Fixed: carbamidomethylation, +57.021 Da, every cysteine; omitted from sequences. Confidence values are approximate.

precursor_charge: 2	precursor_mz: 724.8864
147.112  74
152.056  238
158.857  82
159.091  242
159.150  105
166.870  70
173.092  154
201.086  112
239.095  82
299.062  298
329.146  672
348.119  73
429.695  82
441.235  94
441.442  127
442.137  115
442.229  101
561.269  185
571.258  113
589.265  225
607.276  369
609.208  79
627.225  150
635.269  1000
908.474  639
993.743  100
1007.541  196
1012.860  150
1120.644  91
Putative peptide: AEQLVSN(+0.98)LEAFVK
Estimated probability: 75%
Not ruled out: something unlisted (25%)
Annotated peaks:
b3	329.15
y8	908.47
y9	1007.54
a2	173.09
b2	201.09
b4	442.23
y1	147.11

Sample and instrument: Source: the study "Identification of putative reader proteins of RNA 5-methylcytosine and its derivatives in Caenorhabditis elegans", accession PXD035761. Organism of origin: Caenorhabditis elegans. Conditions of this sample: material: whole worm lysate, RNA bait pulldown; time: gravid adult; medium: NGM plates with E. coli HB101. Digest: trypsin. The instrument used was Q Exactive. Note that fragments of known charge are reported as if singly charged.